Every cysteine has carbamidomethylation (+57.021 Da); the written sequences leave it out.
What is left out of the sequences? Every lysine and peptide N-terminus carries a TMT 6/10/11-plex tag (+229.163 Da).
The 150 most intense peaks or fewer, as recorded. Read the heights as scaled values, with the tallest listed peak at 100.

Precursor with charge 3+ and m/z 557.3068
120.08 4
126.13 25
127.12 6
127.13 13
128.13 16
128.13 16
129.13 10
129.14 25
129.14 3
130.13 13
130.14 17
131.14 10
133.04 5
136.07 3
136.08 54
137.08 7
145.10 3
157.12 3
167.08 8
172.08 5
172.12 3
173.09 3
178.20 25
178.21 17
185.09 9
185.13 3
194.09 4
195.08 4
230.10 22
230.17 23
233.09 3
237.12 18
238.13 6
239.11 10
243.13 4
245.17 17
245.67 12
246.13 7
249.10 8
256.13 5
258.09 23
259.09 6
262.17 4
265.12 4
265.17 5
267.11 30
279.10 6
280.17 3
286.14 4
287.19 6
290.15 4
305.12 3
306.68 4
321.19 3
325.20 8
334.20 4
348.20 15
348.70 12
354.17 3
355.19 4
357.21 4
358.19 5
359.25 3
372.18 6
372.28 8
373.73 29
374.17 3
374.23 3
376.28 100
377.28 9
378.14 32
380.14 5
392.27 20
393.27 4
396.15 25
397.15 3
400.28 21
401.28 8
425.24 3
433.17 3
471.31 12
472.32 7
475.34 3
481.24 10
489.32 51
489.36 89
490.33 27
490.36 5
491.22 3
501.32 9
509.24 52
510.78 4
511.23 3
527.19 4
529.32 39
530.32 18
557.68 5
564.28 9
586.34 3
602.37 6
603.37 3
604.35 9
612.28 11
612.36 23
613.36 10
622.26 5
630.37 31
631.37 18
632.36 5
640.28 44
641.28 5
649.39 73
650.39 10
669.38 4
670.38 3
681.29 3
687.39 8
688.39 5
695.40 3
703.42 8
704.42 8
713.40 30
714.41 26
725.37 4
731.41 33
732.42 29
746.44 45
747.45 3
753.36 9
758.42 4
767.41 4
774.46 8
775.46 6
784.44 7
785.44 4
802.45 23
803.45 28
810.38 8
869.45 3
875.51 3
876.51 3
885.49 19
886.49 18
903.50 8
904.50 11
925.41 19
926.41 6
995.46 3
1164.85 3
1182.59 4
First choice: GLETTATYDP[+15.9949]K (confidence 90%)
Modifications: oxidation on P10
Backbone bonds with an ion: 10 of 10
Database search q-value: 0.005
Interpreted peaks: y1 at 376.28, y2 at 489.32, y2++ at 245.17, y3 at 604.35, y4 at 767.41, b1 at 287.19, b2 at 400.28, b3 at 529.32, b4 at 630.37, b5 at 731.41, b6 at 802.45, b7 at 903.50, y1-NH3 at 359.25, y2-H2O at 471.31, y3-H2O at 586.34, b4-H2O at 612.36, b5-H2O at 713.40, b6-H2O at 784.44, b7-H2O at 885.49, a2 at 372.28, a3 at 501.32, a4 at 602.37, a5 at 703.42, a6 at 774.46, a7 at 875.51, internal TYD at 380.14, imm Y at 136.08, whole tag at 230.17, tag reporter at 126.13, tag reporter at 127.12, tag reporter at 127.13, tag reporter at 128.13, tag reporter at 128.13, tag reporter at 129.13, tag reporter at 129.14, tag reporter at 129.14, tag reporter at 130.13, tag reporter at 130.14, tag reporter at 131.14, imm Y M+1 at 137.08, y2++ M+1 at 245.67, y1 M+1 at 377.28, b2 M+1 at 401.28, y2-H2O M+1 at 472.32, y2 M+1 at 490.33, b3 M+1 at 530.32, a4 M+1 at 603.37, b4-H2O M+1 at 613.36, b4 M+1 at 631.37, b5-H2O M+1 at 714.41, b5 M+1 at 732.42, a6 M+1 at 775.46, b6-H2O M+1 at 785.44, a7 M+1 at 876.51, b7-H2O M+1 at 886.49

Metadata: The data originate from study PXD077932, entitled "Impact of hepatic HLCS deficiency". Material from Mus musculus was analysed. Sample details: run type: fraction series; material: liver; genotype: Hlcs floxed; time: 24 h fasted; tmt mix: eGFP-injected control and iCre-injected Hlcs liver knockout; fraction: 22. Cleaved with trypsin. The fragmentation method was HCD, and the measurements were made on Orbitrap Fusion Lumos.